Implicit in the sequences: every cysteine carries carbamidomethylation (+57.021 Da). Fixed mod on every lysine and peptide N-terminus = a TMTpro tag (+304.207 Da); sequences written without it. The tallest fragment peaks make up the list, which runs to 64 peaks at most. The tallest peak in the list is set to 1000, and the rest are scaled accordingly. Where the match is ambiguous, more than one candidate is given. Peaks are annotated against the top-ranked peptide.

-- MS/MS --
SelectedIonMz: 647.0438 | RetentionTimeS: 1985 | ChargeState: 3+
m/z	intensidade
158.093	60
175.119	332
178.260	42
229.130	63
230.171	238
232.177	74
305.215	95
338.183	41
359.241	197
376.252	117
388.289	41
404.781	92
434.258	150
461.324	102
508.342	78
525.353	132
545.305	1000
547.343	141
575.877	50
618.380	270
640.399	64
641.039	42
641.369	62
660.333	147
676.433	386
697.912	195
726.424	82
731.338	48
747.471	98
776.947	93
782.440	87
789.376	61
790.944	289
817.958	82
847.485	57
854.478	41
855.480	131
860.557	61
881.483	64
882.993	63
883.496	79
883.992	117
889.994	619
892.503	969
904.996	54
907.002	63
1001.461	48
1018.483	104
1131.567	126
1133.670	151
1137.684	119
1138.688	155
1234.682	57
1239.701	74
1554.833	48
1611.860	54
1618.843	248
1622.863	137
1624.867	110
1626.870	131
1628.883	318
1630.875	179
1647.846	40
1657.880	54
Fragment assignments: 175.12 is y1 +R; 359.24 is y3 +LA; 545.31 is y5 +GE; 660.33 is y6 +N(deam); 789.38 is y7 +E; 1018.48 is y9 +QT; 1131.57 is y10 +L; 782.44 is y11(2+) +K; 376.25 is b1 +A; 404.78 is b2(2+) +K; 461.32 is b3(2+) +L; 525.35 is b4(2+) +Q; 575.88 is b5(2+) +T; 640.40 is b6(2+) +E; 697.91 is b7(2+) +N(deam); 726.42 is b8(2+) +G; 790.94 is b9(2+) +E; 847.49 is b10(2+) +L; 158.09 is y1-NH3; 229.13 is y2-NH3; 1001.46 is y9-NH3; 641.04 is precursor-H2O(3+); 641.37 is precursor-NH3(3+); 305.22 is whole tag
Peptide: AKLQTEN(deam)GELAR [near certain]
PTMs: deamidation on N7 | Chemical formula: C71[13C]14H145N19[15N]4O27 | Backbone bonds with an ion: 11 of 11 | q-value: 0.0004 | Protein match: Myosin-6 (Myh6, Q02566) | Species: Mus musculus | Neutral mass: 1938.110 Da | Residues the ladder does not order: none

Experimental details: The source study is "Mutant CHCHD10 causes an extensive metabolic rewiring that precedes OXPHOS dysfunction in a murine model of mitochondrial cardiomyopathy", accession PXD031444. Organism of origin: Mus musculus. The sample: material: heart. Peptides were produced with trypsin as the protease. Measured on Orbitrap Fusion Lumos (HCD).